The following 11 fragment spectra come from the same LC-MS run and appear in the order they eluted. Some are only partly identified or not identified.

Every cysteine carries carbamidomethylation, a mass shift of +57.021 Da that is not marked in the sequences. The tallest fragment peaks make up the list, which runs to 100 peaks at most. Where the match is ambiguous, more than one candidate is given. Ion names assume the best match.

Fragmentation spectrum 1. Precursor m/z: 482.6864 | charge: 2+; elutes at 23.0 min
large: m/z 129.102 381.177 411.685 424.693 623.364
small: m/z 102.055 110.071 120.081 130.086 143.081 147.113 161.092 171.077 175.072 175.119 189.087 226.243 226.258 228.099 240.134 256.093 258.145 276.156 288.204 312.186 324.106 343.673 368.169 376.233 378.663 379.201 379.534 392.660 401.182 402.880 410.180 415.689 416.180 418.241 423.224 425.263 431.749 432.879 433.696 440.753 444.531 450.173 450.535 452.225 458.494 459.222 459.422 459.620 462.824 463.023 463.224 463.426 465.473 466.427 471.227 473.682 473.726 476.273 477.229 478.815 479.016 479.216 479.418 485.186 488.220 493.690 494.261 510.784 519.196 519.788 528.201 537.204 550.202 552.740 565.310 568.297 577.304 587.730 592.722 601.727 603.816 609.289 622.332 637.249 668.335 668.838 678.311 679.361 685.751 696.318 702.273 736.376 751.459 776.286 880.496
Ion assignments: imm E at 102.055 | imm F at 120.081 | y1-H2O at 129.102 | y1-NH3 at 130.086 | y1 at 147.113 | a2 at 161.092 | b2-H2O at 171.077 | b2 at 189.087 | y2-H2O at 258.145 | y2 at 276.156 | y3 at 423.224 | prec-H3PO4²⁺ at 433.696 | prec-H2O²⁺ at 473.682 | y4 at 494.261 | y5 at 609.289 | y6-H3PO4 at 678.311 | y6 at 776.286
Putative IDs:
1. STS(+79.97)DAFEK, 70%
2. S(+79.97)TSDAFEK, 15%
3. ST(+79.97)SDAFEK, 5%

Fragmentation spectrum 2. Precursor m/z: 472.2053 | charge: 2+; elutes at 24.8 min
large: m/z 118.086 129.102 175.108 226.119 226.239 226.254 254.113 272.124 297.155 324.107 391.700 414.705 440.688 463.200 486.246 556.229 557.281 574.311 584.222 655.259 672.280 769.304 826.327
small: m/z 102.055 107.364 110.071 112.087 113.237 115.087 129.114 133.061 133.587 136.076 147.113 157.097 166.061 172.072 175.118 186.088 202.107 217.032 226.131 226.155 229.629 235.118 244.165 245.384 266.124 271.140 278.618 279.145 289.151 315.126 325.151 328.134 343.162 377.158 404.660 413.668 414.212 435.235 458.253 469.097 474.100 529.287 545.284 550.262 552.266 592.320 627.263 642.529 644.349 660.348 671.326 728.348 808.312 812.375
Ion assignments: imm R-NH3 at 112.087 | y1 at 118.086 | a1 at 129.114 | imm Y at 136.076 | y2-H2O at 157.097 | int(NG) at 172.072 | y2 at 175.108 | int(AN) at 186.088 | b2-H3PO4 at 226.131 | y3-H2O at 271.140 | y3-NH3 at 272.124 | b5-H3PO4²⁺ at 279.145 | y3 at 289.151 | b2 at 324.107 | b5²⁺ at 328.134 | y4-NH3 at 343.162 | b7-H2O²⁺ at 404.660 | b7²⁺ at 413.668 | prec-H2O²⁺ at 463.200 | b4-H3PO4 at 486.246 | a4 at 556.229 | b5-H3PO4 at 557.281 | b4 at 584.222 | a5 at 627.263 | b5 at 655.259 | b6-H3PO4 at 671.326 | b7-H3PO4 at 728.348 | b6 at 769.304 | b7-H2O at 808.312 | b7 at 826.327
Putative IDs:
1. RS(+79.97)PYANGV, 99%
Molecular formula: C37H59N12O15P

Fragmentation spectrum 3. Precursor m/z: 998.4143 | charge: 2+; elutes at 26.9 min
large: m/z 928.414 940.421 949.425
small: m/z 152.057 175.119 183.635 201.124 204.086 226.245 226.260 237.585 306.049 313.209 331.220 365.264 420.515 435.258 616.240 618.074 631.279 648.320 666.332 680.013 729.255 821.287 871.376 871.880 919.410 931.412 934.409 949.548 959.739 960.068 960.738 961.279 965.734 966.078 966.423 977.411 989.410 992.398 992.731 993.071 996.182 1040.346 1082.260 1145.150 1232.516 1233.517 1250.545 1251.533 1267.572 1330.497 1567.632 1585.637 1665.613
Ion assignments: y1 at 175.119 | y2-H2O at 313.209 | y2 at 331.220 | b7-H3PO4 at 631.279 | y5-H2O at 648.320 | y5 at 666.332 | b7 at 729.255 | prec-H3PO4²⁺ at 949.425 | prec-H2O²⁺ at 989.410 | b12-H3PO4 at 1232.516 | b12-H3PO4 M+1 at 1233.517 | y10-NH3 at 1250.545 | y10 at 1267.572 | b12 at 1330.497 | b15-H3PO4 at 1567.632 | b15 at 1665.613
Putative IDs:
1. SSSGSRS(+79.97)PPYEDGYDRR, 45%
2. S(+79.97)SSGSRSPPYEDGYDRR, 15%
3. SSSGS(+79.97)RSPPYEDGYDRR, 15%
4. SS(+79.97)SGSRSPPYEDGYDRR, 10%

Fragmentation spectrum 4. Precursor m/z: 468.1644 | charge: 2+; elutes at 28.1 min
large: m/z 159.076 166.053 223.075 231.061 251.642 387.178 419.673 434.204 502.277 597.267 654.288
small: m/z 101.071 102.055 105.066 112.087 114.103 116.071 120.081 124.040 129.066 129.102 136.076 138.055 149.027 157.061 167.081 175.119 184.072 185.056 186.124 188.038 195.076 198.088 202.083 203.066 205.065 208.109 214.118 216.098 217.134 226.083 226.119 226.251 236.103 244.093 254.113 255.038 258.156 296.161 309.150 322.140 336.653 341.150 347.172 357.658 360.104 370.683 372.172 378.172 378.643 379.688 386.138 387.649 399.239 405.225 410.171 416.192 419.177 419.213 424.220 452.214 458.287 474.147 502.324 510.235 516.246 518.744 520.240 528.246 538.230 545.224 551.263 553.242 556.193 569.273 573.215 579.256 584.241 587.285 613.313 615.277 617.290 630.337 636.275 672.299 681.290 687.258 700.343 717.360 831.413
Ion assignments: y1-CH4SO at 102.055 | imm Y at 136.076 | b2-H3PO4 at 157.061 | y2-CH4SO at 159.076 | y1 at 166.053 | y2-H2O at 205.065 | y2 at 223.075 | b3-H3PO4 at 254.113 | b2 at 255.038 | int(PPT) at 296.161 | y3-CH4SO at 322.140 | y3 at 386.138 | prec-H3PO4²⁺ at 419.177 | b5-H3PO4 at 452.214 | int(PPTYG) at 516.246 | y5-CH4SO at 520.240 | y5 at 584.241 | b6-H3PO4 at 615.277 | y6-CH4SO at 617.290 | b7-H3PO4 at 672.299 | y6 at 681.290
Putative IDs:
1. SS(+79.97)PPTYGM(+15.99), 55%
2. S(+79.97)SPPTYGM(+15.99), 45%

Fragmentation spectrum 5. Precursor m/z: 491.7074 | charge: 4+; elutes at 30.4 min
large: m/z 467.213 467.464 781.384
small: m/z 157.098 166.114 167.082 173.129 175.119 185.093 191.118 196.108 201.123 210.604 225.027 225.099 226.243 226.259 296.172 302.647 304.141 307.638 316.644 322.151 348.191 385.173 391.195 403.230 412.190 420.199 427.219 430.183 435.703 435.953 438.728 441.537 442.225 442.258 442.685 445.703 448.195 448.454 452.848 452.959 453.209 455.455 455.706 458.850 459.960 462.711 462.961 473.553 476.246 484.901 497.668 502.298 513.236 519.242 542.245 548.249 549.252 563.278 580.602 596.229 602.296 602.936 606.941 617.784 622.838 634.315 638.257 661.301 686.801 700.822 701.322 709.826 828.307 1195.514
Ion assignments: y1 at 175.119 | b2 at 225.027 | y4²⁺ at 296.172 | int(PSH-H2O) at 304.141 | b7-H3PO4²⁺ at 316.644 | int(PSH) at 322.151 | b8-H3PO4²⁺ at 385.173 | y9³⁺ at 412.190 | y6²⁺ at 427.219 | y14⁴⁺ at 435.703 | y14⁴⁺ M+1 at 435.953 | b9-H3PO4²⁺ at 442.685 | b5-H3PO4 at 448.195 | prec-H3PO4⁴⁺ at 467.213 | prec-H3PO4⁴⁺ M+1 at 467.464 | y11³⁺ at 473.553 | y12³⁺ at 519.242 | y13³⁺ at 548.249 | y8²⁺ at 549.252 | y14³⁺ at 580.602 | y9²⁺ at 617.784 | b12-H3PO4²⁺ at 638.257 | y10²⁺ at 661.301 | y11-H2O²⁺ at 700.822 | y11-H2O²⁺ M+1 at 701.322 | y11²⁺ at 709.826
Putative IDs:
1. GS(+79.97)PSHPSHDEFDRYPR, 90%
2. GSPS(+79.97)HPSHDEFDRYPR, 10%
Molecular formula: C81H115N26O30P

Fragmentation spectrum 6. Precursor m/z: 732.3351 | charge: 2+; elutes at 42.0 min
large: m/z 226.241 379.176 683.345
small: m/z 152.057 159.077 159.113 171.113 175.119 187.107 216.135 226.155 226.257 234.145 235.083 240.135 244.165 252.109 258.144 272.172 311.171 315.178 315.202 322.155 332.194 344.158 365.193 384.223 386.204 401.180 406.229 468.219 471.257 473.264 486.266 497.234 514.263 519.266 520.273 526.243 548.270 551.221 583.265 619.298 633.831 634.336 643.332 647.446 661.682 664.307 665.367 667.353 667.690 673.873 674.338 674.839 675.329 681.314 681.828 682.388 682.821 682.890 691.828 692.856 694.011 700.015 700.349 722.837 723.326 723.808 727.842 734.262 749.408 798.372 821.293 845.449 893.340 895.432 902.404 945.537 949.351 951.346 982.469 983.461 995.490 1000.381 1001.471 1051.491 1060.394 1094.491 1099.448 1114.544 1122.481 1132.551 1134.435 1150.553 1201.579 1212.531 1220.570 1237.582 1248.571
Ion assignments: b2 at 216.135 | y2 at 234.145 | b3 at 315.202 | b4-H3PO4 at 384.223 | y4 at 406.229 | b5-H3PO4 at 471.257 | y5 at 520.273 | y10-H3PO4²⁺ at 526.243 | b5-H2O at 551.221 | y12-H3PO4²⁺ at 619.298 | prec-H3PO4²⁺ at 683.345 | prec-H2O²⁺ at 723.326 | y7 at 798.372 | y8 at 895.432 | y9 at 982.469 | y10-H3PO4 at 1051.491 | b11-H3PO4 at 1132.551 | y11-H3PO4 at 1150.553 | y12-H3PO4 at 1237.582
Putative IDs:
1. KSVS(+79.97)SPFMNTASK, 85%
2. KSVSS(+79.97)PFMNTASK, 15%
Molecular formula: C59H99N16O23PS

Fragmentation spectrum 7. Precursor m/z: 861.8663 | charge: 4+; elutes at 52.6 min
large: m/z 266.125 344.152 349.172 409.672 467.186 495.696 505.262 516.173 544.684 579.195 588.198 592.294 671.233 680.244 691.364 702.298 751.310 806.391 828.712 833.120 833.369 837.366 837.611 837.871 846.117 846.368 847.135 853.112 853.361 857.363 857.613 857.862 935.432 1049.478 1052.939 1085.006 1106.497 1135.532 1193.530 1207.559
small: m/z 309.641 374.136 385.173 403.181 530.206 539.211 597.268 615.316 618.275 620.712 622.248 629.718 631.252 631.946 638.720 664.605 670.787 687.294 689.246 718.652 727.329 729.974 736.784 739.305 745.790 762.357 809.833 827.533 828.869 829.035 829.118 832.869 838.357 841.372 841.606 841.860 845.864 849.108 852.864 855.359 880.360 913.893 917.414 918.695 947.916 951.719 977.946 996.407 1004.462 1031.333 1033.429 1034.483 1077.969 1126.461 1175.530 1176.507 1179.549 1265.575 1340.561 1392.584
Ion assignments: b2 at 266.125 | b5²⁺ at 309.641 | b6-H3PO4²⁺ at 344.152 | y3 at 349.172 | int(PEM(+15.99)) at 374.136 | b3-H2O at 385.173 | b3 at 403.181 | b7-H3PO4²⁺ at 409.672 | b8-H3PO4²⁺ at 467.186 | b9-H3PO4²⁺ at 495.696 | y5 at 505.262 | b8²⁺ at 516.173 | b10-H3PO4²⁺ at 539.211 | b9²⁺ at 544.684 | b10-H2O²⁺ at 579.195 | b10²⁺ at 588.198 | y6 at 592.294 | y12²⁺ at 597.268 | b5 at 618.275 | b11-H2O²⁺ at 629.718 | b11²⁺ at 638.720 | b17³⁺ at 664.605 | y13²⁺ at 670.787 | b12-H2O²⁺ at 680.244 | b6-H3PO4 at 687.294 | b12²⁺ at 689.246 | y7 at 691.364 | b18³⁺ at 702.298 | y14²⁺ at 727.329 | b13-H2O²⁺ at 736.784 | b13²⁺ at 745.790 | b19³⁺ at 751.310 | y8 at 806.391 | b14²⁺ at 809.833 | prec-H3PO4⁴⁺ at 837.366 | prec-H3PO4⁴⁺ M+1 at 837.611 | prec-CH4SO⁴⁺ at 845.864 | prec-CH4SO⁴⁺ M+1 at 846.117 | prec-CH4SO⁴⁺ M+2 at 846.368 | prec-H2O⁴⁺ at 857.363 | prec-NH3⁴⁺ at 857.613 | prec-NH3⁴⁺ M+1 at 857.862 | b23³⁺ at 880.360 | y17²⁺ at 913.893 | y9-H2O at 917.414 | b24³⁺ at 918.695 | y9 at 935.432 | b25³⁺ at 951.719 | y18²⁺ at 977.946 | b17²⁺ at 996.407 | b8 at 1031.333 | y19²⁺ at 1034.483 | y10 at 1049.478 | b18²⁺ at 1052.939 | y20²⁺ at 1085.006 | y11 at 1106.497 | b19²⁺ at 1126.461 | y21²⁺ at 1135.532 | y12-NH3 at 1176.507 | y12 at 1193.530 | y23²⁺ at 1207.559 | y13 at 1340.561 | b13-H3PO4 at 1392.584
Putative IDs:
1. HQHSQS(+79.97)MDGSTTIKPEM(+15.99)LM(+15.99)SGNEDVSGVDSK, 95%
Molecular formula: C134H219N40O58PS3

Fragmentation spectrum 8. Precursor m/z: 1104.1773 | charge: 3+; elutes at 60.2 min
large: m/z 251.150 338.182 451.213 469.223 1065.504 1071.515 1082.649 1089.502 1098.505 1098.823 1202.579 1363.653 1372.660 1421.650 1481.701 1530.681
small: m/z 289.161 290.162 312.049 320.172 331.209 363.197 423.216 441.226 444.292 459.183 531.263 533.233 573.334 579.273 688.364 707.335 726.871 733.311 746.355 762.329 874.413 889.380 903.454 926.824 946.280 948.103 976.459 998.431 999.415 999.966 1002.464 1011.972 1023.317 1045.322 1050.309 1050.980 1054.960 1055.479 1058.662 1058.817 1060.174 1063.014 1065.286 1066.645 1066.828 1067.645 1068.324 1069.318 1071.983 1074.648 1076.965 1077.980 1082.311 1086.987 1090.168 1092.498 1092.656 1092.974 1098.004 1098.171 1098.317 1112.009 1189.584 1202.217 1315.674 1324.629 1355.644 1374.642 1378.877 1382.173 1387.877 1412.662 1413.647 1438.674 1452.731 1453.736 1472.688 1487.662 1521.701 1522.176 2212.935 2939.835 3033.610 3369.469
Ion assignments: b2 at 251.150 | y2 at 289.161 | b3-H2O at 320.172 | b3 at 338.182 | a4 at 441.226 | b4-H2O at 451.213 | b4 at 469.223 | y4 at 531.263 | y12²⁺ at 726.871 | y6 at 746.355 | y7 at 874.413 | b17²⁺ at 998.431 | y8 at 1002.464 | b18²⁺ at 1054.960 | prec-H3PO4³⁺ at 1071.515 | y9 at 1089.502 | y19-H3PO4²⁺ at 1098.004 | prec-H2O³⁺ at 1098.171 | prec-NH3³⁺ at 1098.505 | y10 at 1202.579 | y11 at 1315.674 | y24-H3PO4²⁺ at 1372.660 | y24²⁺ at 1421.650 | y12 at 1452.731 | y26-H3PO4²⁺ at 1481.701 | y26-NH3²⁺ at 1522.176 | y26²⁺ at 1530.681
Putative IDs:
1. HISMPPVQQS(+79.97)SSQQQDHLLSQQSQQNNR, 50%
2. HISMPPVQQSS(+79.97)SQQQDHLLSQQSQQNNR, 25%
3. HISMPPVQQSSS(+79.97)QQQDHLLSQQSQQNNR, 20%

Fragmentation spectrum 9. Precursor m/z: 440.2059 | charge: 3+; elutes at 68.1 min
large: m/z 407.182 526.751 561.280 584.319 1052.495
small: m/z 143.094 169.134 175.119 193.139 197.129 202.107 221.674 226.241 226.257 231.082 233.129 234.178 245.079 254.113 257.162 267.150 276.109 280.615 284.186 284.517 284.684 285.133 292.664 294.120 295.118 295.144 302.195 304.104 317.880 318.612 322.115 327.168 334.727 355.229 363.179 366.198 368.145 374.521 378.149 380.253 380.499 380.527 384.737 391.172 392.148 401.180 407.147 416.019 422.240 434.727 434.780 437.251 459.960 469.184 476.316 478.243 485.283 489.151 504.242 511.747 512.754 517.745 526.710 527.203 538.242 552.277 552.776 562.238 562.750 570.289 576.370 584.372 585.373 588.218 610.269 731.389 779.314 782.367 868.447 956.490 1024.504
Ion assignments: a2 at 169.134 | y1 at 175.119 | b2 at 197.129 | y2-NH3 at 257.162 | y4²⁺ at 292.664 | y5²⁺ at 366.198 | b6²⁺ at 368.145 | y9³⁺ at 407.182 | y6²⁺ at 434.727 | y3 at 437.251 | y7²⁺ at 478.243 | int(PS(+79.97)SH) at 489.151 | y8-H3PO4²⁺ at 512.754 | y9-H3PO4²⁺ at 561.280 | y4 at 584.319 | b5 at 588.218 | y9²⁺ at 610.269 | y5 at 731.389 | y6 at 868.447 | y8-H3PO4 at 1024.504
Putative IDs:
1. VPS(+79.97)SHFFYVR, 95%
Molecular formula: C60H84N15O17P

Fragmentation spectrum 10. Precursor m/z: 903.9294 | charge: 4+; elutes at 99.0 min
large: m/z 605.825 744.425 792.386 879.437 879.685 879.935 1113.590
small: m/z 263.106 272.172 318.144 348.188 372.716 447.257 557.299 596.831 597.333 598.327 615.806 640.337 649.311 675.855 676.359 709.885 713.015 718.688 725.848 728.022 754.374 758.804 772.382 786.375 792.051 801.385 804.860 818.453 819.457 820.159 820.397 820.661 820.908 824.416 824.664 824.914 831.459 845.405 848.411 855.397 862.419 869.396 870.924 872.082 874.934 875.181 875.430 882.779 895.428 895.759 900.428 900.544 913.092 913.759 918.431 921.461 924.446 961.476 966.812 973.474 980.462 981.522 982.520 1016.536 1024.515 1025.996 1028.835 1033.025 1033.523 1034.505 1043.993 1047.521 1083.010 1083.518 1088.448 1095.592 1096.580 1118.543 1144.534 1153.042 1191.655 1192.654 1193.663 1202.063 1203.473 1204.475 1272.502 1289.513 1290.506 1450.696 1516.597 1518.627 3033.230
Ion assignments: b3 at 318.144 | y3 at 348.188 | y7²⁺ at 372.716 | y4 at 447.257 | y11²⁺ at 557.299 | y12²⁺ at 605.825 | y13-H3PO4²⁺ at 640.337 | int(PIWHD) at 649.311 | y14-H3PO4²⁺ at 675.855 | y14-H3PO4²⁺ M+1 at 676.359 | b12²⁺ at 725.848 | y7 at 744.425 | b6 at 754.374 | y8 at 831.459 | b7 at 869.396 | prec-H3PO4⁴⁺ at 879.437 | prec-H3PO4⁴⁺ M+1 at 879.685 | prec-H3PO4⁴⁺ M+2 at 879.935 | b16²⁺ at 961.476 | y10 at 1016.536 | b17²⁺ at 1025.996 | y20-H3PO4²⁺ at 1033.025 | y20-H3PO4²⁺ M+1 at 1033.523 | b18²⁺ at 1083.010 | b18²⁺ M+1 at 1083.518 | y11 at 1113.590 | b19²⁺ at 1118.543 | b20-H3PO4²⁺ at 1153.042 | b12 at 1450.696
Putative IDs:
1. GYPIWHDPNRVDPFLNENAS(+79.97)PPNASPSIVNSK, 90%
Molecular formula: C158H235N44O52P

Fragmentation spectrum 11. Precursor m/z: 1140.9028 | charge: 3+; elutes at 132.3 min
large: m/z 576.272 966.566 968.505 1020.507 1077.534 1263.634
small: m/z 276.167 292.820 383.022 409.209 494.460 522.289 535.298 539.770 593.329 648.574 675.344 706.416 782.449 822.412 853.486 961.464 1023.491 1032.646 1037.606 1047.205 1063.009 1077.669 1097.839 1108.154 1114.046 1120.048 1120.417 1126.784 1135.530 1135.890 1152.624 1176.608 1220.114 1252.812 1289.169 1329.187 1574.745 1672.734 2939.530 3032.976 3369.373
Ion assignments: y2 at 276.167 | int(PPDV) at 409.209 | int(PPDVL) at 522.289 | y5 at 576.272 | b6 at 593.329 | y6 at 675.344 | b7 at 706.416 | y7 at 822.412 | b8 at 853.486 | b9 at 966.566 | y9 at 1020.507 | b10 at 1037.606 | y10 at 1077.534 | b11 at 1152.624 | y11 at 1176.608 | y12 at 1263.634 | y16-H3PO4 at 1574.745 | y16 at 1672.734
Putative IDs:
1. ALPPDVLFIADPEGSLLGT(+79.97)GNSVGPTFVGNETR, 85%
Molecular formula: C149H235N38O52P

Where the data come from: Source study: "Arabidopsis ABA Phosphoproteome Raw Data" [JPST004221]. Organism: Arabidopsis thaliana. Conditions of this sample: strain: Col-0; genotype: wild type; material: shoot; treatment: abscisic acid (ABA); dose: 50 µM; time: 90 min; extract: phosphopeptide enrichment (HAMMOC). The proteins had been digested by trypsin. Instrument = Q Exactive; fragmentation = HCD.